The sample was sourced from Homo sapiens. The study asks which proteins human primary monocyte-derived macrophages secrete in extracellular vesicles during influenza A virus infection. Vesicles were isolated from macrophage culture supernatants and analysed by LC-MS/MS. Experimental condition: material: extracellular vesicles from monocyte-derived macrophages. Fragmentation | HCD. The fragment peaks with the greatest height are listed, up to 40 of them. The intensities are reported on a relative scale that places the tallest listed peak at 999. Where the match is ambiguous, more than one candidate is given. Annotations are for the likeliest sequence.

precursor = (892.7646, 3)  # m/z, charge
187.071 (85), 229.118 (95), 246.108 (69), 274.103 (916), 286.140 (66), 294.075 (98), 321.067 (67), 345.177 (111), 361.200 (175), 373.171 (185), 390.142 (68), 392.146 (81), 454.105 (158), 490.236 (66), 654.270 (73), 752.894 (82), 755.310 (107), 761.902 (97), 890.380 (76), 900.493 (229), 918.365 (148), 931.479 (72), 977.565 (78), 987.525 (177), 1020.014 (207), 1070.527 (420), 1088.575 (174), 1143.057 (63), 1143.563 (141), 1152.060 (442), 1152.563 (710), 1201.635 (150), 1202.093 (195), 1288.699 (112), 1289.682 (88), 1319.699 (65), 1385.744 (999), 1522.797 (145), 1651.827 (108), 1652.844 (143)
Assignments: 361.200 y2, 490.236 y3, 900.493 y7, 987.525 y8, 1088.575 y9, 1288.699 y11, 1385.744 y12, 1522.797 y13, 761.902 y13^2, 1651.827 y14, 1020.014 y17^2, 1070.527 y18^2, 1152.060 y19^2, 274.103 b3, 373.171 b4, 752.894 y13-H2O^2, 931.479 y16-NH3^2, 1143.057 y19-H2O^2, 246.108 a3, 345.177 a4, 187.071 int GE, 229.118 int EV, 286.140 int GEV, 390.142 int TC[+57.0215]Q, 1143.563 y19-H2O^2 iso1, 1152.563 y19^2 iso1, 1652.844 y14 iso1
Best match: SGEVYTC[+57.0215]QVEHPSLTSPLTVEWR picked at isotope +1
Assignment confidence: very likely
Alternatives: none found
Molecular formula: C117H179N31O39S
Cleavages seen: 13 of 22
Residues whose order the peaks leave open: S1-E3, C7-V9, S13-L14, P17-V20, W22-R23